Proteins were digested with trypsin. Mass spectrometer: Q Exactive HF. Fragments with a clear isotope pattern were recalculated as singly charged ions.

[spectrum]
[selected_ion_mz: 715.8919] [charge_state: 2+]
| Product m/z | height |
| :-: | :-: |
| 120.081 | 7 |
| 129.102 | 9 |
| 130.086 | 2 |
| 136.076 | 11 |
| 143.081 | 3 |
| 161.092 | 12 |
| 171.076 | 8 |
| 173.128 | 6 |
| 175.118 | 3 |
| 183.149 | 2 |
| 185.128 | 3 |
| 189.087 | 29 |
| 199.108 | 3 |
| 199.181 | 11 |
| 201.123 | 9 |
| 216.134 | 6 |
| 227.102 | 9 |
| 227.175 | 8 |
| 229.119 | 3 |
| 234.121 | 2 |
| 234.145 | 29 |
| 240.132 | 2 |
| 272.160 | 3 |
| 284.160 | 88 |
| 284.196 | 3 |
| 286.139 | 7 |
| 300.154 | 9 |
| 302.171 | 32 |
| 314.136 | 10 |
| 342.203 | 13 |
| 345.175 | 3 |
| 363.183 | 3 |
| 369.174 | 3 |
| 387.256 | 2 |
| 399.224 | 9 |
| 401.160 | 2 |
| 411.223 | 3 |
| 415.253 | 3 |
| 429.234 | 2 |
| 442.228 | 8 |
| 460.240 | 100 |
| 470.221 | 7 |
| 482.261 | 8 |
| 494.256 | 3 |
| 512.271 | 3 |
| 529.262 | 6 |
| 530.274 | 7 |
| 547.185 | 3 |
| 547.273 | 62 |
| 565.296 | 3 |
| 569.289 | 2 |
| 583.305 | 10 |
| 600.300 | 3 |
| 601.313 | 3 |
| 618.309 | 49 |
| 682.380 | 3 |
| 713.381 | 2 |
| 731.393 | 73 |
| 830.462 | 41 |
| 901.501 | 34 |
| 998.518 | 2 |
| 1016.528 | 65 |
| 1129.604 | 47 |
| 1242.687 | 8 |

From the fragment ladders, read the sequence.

The 2+ precursor ion, m/z 715.8919, has neutral mass 1429.769 Da.

y ladder, starting at 19.018 for water plus a proton, read from the C-terminus:
y2 234.145: +215.127 = tentatively K + S, order unknown
y3 363.183: +129.038 = E
y4 460.240: +97.057 = P
y5 547.273: +87.033 = S
y6 618.309: +71.036 = A
y7 731.393: +113.084 = L/I
y8 830.462: +99.069 = V
y9 901.501: +71.039 = A
y10 1016.528: +115.027 = D
y11 1129.604: +113.076 = L/I
y12 1242.687: +113.083 = L/I
Last y -> MH+ (whole peptide): 188.09 = tentatively S + T, order unknown

Stepping through the b ions from the N-terminus, beginning from a proton (1.007):
b2 189.087: +188.080 = tentatively G + M, or S + T, order unknown
b3 302.171: +113.084 = L/I
b4 415.253: +113.082 = L/I
b5 530.274: +115.021 = D
b6 601.313: +71.039 = A

Result: <188.080>LLDAVLASPE<215.127>, incomplete where a mass is shown. Leu and Ile weigh the same, so both are written L.

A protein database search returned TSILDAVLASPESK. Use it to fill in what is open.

188.080: TS, 188.080 by calculation
215.127: SK, 215.127 by calculation
The whole peptide comes to 1429.766 Da, against 1429.769 measured.

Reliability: 99%
Fragment annotation: [(234.145, "y2"), (363.183, "y3"), (460.240, "y4"), (547.273, "y5"), (618.309, "y6"), (731.393, "y7"), (830.462, "y8"), (901.501, "y9"), (1016.528, "y10"), (1129.604, "y11"), (1242.687, "y12"), (189.087, "b2"), (302.171, "b3"), (415.253, "b4"), (530.274, "b5"), (601.313, "b6"), (129.102, "y1-H2O"), (130.086, "y1-NH3"), (216.134, "y2-H2O"), (345.175, "y3-H2O"), (442.228, "y4-H2O"), (529.262, "y5-H2O"), (600.300, "y6-H2O"), (713.381, "y7-H2O"), (998.518, "y10-H2O"), (171.076, "b2-H2O"), (284.160, "b3-H2O"), (512.271, "b5-H2O"), (583.305, "b6-H2O"), (682.380, "b7-H2O"), (161.092, "a2"), (173.128, "internal SI-CO"), (185.128, "internal LA"), (199.108, "internal PE-CO"), (199.181, "internal IL-CO"), (201.123, "internal SI"), (227.102, "internal PE"), (227.175, "internal IL"), (229.119, "internal LD"), (272.160, "internal LAS"), (284.196, "internal AVL"), (286.139, "internal DAV"), (300.154, "internal LDA"), (314.136, "internal SPE"), (342.203, "internal ILD"), (399.224, "internal LDAV"), (429.234, "internal SILD")]